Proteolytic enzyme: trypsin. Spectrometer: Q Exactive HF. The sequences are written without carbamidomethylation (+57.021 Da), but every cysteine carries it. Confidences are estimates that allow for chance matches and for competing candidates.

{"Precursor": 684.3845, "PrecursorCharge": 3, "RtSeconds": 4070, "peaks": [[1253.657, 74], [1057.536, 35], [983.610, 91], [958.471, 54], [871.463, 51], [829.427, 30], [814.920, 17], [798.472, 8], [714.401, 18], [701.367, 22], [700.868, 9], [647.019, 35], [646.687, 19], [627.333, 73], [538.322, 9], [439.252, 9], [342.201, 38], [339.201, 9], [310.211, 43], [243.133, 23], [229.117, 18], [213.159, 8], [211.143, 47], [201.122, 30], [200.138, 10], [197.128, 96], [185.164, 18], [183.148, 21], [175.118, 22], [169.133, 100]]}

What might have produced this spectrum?
1. IPVIEVFPVVEDGRWPAK (firm, 99%)

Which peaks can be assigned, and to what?
169.133 → int. PV-CO
197.128 → int. PV
1253.657 → y(11)
627.333 → y(11)++
958.471 → y(8)
871.463 → y(15)++
211.143 → b(2)
310.211 → b(3)
342.201 → int. VIE
647.019 → y(17)+++ M+1
1057.536 → y(9)
201.122 → y(2)-NH3
829.427 → y(7)
243.133 → int. IE
183.148 → a(2)
646.687 → y(17)+++
185.164 → int. VI-CO
714.401 → y(6)
229.117 → int. EV
814.920 → y(14)++
200.138 → y(2)-H2O
700.868 → y(12)++
439.252 → int. PVIE
538.322 → int. PVIEV
798.472 → b(7)
213.159 → int. VI